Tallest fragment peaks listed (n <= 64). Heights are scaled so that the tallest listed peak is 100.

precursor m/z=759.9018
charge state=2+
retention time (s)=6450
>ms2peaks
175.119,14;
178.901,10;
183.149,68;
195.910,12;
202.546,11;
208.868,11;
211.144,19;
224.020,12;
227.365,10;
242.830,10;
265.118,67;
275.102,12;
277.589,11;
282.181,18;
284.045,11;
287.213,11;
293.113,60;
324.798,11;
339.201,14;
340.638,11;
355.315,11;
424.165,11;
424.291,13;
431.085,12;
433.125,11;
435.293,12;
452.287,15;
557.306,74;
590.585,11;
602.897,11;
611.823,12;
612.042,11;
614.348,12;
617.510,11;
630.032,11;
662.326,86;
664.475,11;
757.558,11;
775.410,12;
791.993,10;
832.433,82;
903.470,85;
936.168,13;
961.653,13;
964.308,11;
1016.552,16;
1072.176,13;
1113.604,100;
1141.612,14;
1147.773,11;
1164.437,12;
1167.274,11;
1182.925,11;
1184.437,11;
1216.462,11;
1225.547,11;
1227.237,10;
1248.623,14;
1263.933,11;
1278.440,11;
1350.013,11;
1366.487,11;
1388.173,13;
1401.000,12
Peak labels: 175.12: y1 | 183.15: internal LP-CO | 211.14: internal LP | 265.12: a2 | 275.10: b2-H2O | 282.18: internal PIA | 293.11: b2 | 339.20: internal PIAG | 452.29: internal PIAGL | 557.31: y10++ | 662.33: y5 | 775.41: y6 | 832.43: y7 | 903.47: y8 | 1016.55: y9 | 1113.60: y10
Suggested sequence: EYLPIAGLPEFNR (99%)
Molecular formula: C71H107N17O20; Error: +0.8 ppm; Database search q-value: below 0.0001; Protein: Aspartate aminotransferase (CHLRE_09g387726v5, A8J129); Species: Chlamydomonas reinhardtii; Stretches of unproven order: E1-Y2, P9-N12

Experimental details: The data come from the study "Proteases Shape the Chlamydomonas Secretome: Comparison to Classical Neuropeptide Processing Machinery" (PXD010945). The analysed material came from Chlamydomonas reinhardtii. The sample: material: soluble secretome of mating gametes; extract: SDS-PAGE gel slice, tryptic digest. Protease for the digest: trypsin. Analysis was carried out on Orbitrap Fusion.